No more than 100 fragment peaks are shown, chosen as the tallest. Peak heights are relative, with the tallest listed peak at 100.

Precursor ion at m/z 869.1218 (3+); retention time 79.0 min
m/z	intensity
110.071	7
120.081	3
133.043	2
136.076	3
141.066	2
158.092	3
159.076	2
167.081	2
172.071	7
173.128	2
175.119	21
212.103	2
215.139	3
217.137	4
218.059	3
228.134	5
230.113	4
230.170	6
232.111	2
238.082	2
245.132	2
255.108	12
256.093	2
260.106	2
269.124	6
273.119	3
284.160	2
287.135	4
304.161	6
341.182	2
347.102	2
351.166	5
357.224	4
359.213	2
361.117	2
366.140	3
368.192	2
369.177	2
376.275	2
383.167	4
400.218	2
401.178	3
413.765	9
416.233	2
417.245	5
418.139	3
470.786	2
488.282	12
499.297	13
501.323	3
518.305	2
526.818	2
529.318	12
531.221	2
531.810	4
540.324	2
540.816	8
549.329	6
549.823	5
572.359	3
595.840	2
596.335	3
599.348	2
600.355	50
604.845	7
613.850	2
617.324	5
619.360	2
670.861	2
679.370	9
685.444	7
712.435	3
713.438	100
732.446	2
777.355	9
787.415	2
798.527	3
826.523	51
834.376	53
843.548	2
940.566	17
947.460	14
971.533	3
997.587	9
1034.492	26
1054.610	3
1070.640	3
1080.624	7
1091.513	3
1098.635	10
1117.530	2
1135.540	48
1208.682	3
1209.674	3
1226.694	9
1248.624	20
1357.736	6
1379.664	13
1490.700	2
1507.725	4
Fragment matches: y1 +R 175.119; y2 +E 304.161; y3 +L 417.245; y4 +A 488.282; y5 +E 617.324; y6 +C[Carbamidomethyl] 777.355; y7 +G 834.376; y8 +L 947.460; y9 +S 1034.492; y10 +T 1135.540; y11 +I 1248.624; y12 +M 1379.664; y13 +Q 1507.725; b1 +[TMT6plex]-E 359.213; b2 +G 416.233; b3 +L 529.318; b4 +A 600.355; b5 +L 713.438; b6 +I 826.523; b7 +N 940.566; b8 +G 997.587; b9 +T 1098.635; b10 +Q 1226.694; b11 +M 1357.736; y1-NH3 158.092; y2-NH3 287.135; y3-NH3 400.218; y10-H2O 1117.530; y13-NH3 1490.700; b9-H2O 1080.624; b10-H2O 1208.682; b10-NH3 1209.674; a3 501.323; a4 572.359; a5 685.444; a6 798.527; a9 1070.640; internal GT-H2O 141.066; internal GT 159.076; internal NG 172.071; internal TQ-H2O 212.103; internal IT 215.139; internal MI-CO 217.137; internal GC[Carbamidomethyl] 218.059; internal IN 228.134; internal TQ 230.113; internal QM-CO 232.111; internal MI 245.132; internal NGT-H2O 255.108; internal QM 260.106; internal NGT 273.119; internal GC[Carbamidomethyl]E 347.102; internal C[Carbamidomethyl]EA 361.117; internal NGTQ 401.178; internal GC[Carbamidomethyl]EA 418.139; imm C(cam) 133.043; tag ion 230.170
Match: [TMT6plex]-EGLALINGTQMITSLGC[Carbamidomethyl]EALER (99%)
Modified residues: a TMT 6/10/11-plex tag on the N-terminus and carbamidomethylation on C17 | Molecular formula: C107[13C]4H190N29[15N]O37S2 | Error: -0.7 ppm | Protein: Histidine ammonia-lyase (Hal, P35492) | Species: Mus musculus | Precursor neutral mass: 2604.344 Da | Order not fixed by the main ion series: none

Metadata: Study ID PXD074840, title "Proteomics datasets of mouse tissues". The analysed material came from Mus musculus. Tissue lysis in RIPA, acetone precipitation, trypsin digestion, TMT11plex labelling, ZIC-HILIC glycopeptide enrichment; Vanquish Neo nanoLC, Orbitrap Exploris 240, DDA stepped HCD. Sample details: strain: C57BL/6N; sex: male and female mixed in TMT set. The digestion used trypsin. Mass spectrometer Orbitrap Exploris 240, fragmentation HCD.